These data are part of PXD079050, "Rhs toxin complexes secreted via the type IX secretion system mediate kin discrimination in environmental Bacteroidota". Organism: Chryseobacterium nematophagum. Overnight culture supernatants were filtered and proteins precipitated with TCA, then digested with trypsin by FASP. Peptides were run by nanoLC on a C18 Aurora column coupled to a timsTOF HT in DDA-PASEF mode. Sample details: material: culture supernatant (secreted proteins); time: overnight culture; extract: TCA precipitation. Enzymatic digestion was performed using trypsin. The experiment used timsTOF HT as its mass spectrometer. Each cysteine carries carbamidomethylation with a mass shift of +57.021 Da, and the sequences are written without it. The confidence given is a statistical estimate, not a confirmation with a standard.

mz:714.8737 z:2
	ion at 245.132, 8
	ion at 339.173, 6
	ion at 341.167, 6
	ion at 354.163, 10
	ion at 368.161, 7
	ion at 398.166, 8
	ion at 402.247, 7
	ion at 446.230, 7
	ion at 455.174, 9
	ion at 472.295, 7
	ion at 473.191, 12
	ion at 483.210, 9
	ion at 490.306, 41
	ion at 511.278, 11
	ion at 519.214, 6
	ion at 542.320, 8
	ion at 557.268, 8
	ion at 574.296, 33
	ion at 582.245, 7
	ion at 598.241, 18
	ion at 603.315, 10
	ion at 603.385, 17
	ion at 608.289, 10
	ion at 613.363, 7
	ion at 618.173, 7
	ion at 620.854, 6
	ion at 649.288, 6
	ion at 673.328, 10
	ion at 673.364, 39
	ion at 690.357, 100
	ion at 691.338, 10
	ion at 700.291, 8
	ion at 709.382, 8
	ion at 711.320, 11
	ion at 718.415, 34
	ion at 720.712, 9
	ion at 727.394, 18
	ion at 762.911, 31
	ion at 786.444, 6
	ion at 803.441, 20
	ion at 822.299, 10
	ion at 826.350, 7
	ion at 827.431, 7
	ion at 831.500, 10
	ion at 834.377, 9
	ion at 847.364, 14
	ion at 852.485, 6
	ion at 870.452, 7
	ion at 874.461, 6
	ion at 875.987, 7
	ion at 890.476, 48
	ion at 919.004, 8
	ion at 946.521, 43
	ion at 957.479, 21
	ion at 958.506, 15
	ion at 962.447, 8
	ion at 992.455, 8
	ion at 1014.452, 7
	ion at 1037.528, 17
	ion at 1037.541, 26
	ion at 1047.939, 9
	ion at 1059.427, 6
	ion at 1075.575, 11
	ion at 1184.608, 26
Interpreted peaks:
354.163: b3
472.295: y4-H2O
473.191: int EDLD
483.210: b4
490.306: y4
598.241: b5
603.385: y5
711.320: b6
718.415: y6
826.350: b7
831.500: y7
946.521: y8
1075.575: y9
Candidate: [Gln->pyro-Glu]-QEIEDLDIPFVK
Confidence: 99%
PTMs: cyclisation to pyroglutamate on the N-terminus; Calculated mass: 1427.7184 Da; Error: +10.1 ppm; Explained intensity: 25%; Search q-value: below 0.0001; Taxon: Chryseobacterium nematophagum; Neutral mass: 1427.733 Da; Stretches of unproven order: Q1-I3, P9-K12